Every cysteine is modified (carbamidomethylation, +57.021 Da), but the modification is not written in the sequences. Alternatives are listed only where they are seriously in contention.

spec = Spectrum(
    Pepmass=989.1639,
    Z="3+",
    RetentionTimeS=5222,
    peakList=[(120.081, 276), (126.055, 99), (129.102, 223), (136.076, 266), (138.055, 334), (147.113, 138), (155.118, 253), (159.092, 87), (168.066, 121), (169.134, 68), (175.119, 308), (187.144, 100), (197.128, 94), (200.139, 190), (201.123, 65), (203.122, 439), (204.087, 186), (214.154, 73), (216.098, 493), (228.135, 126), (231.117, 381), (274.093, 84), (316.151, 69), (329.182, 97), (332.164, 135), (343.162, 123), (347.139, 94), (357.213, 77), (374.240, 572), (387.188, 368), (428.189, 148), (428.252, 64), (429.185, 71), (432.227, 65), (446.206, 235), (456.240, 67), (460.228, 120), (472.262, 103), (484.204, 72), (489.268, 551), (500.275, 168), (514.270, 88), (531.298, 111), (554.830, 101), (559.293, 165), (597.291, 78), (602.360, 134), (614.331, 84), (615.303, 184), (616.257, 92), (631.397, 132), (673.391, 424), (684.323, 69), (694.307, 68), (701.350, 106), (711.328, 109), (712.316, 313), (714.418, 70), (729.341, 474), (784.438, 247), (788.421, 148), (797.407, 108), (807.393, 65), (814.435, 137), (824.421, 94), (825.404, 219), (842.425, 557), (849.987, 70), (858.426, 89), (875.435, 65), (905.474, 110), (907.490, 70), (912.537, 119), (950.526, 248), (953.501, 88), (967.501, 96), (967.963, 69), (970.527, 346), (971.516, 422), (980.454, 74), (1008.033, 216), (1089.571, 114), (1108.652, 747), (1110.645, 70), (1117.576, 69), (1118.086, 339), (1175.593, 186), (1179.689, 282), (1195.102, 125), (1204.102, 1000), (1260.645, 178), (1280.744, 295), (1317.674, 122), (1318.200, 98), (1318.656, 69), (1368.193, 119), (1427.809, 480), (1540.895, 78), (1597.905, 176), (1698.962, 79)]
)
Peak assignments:
Imm-F 120.08
Imm-Y 136.08
int(PV-CO) 169.13
y(1) 175.12
int(PV) 197.13
int(NI-CO) 200.14
a(2) 203.12
int(TN) 216.10
int(NI) 228.14
b(2) 231.12
int(TNI) 329.18
b(3) 332.16
int(IGDG) 343.16
int(MTN) 347.14
b(4)-NH3 429.19
b(4) 446.21
a(5) 531.30
y(9)++ 554.83
b(5) 559.29
y(4) 614.33
y(12)++ 714.42
y(6) 784.44
y(15)++ 849.99
y(7) 912.54
y(17)++ 950.53
y(18)++ 1008.03
y(19)++ 1089.57
y(9) 1108.65
y(20)++ 1118.09
y(21)++ 1175.59
y(10) 1179.69
y(22)-H2O++ 1195.10
y(22)++ 1204.10
y(23)++ 1260.65
y(11) 1280.74
y(24)++ 1317.67
y(25)++ 1368.19
y(12) 1427.81
y(13) 1540.90
y(14) 1597.91
y(15) 1698.96
Match: VMTNIGDGYDSNTGIFTAPVKGLYYIR - secure
Chemical formula: C134H205N33O41S
Error: +0.2 ppm
Explained intensity: 49%
From protein: C1q domain-containing protein (LOC127368400, A0A8P4KRU9)
Organism: Dicentrarchus labrax

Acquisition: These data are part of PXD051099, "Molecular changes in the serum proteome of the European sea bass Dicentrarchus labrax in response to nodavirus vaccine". Sample: Dicentrarchus labrax. Experimental condition: material: blood serum. Enzymatic digestion was performed using trypsin. Source instrument: Orbitrap Exploris 480.